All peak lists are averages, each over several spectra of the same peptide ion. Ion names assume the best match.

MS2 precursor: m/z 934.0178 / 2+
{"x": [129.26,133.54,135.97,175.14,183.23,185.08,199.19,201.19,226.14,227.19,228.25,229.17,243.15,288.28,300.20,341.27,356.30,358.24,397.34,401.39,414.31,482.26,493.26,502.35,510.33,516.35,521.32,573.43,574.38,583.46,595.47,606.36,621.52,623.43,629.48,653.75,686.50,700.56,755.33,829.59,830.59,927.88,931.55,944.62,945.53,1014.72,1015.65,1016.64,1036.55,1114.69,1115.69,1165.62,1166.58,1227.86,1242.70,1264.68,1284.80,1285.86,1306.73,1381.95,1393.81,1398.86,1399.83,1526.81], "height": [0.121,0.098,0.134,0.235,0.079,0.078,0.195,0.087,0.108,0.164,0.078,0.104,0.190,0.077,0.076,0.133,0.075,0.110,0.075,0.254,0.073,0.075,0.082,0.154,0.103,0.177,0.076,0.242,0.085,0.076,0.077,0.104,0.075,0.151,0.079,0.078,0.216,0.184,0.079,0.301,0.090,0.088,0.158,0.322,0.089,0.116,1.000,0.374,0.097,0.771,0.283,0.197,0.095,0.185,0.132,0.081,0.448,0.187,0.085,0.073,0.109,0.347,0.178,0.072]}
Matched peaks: y1 (175.14); y2 (288.28); y3 (401.39); y4 (516.35); y5 (629.48); y6 (700.56); y7 (829.59); y8 (944.62); y9 (1015.65); y10 (1114.69); y11 (1227.86); y12 (1284.80); y13 (1398.86); y14 (1526.81); b2 (227.19); b3 (341.27); b5 (583.46); y13-NH3 (1381.95); b6-NH3 (623.43); a2 (199.19); y7 iso1 (830.59); y8 iso1 (945.53); y9 iso1 (1016.64); y10 iso1 (1115.69); y12 iso1 (1285.86); y13 iso1 (1399.83)
Top hit: LLNQNGLVADEAIDLLR, 99%
Mods: none
Chemical formula: C81H139N23O27
Theoretical neutral mass: 1866.0211 Da
Stretches of unproven order: none

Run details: Sample organism: Zea mays. The fragments were produced by HCD. Fragment tolerance: 0.5 m/z.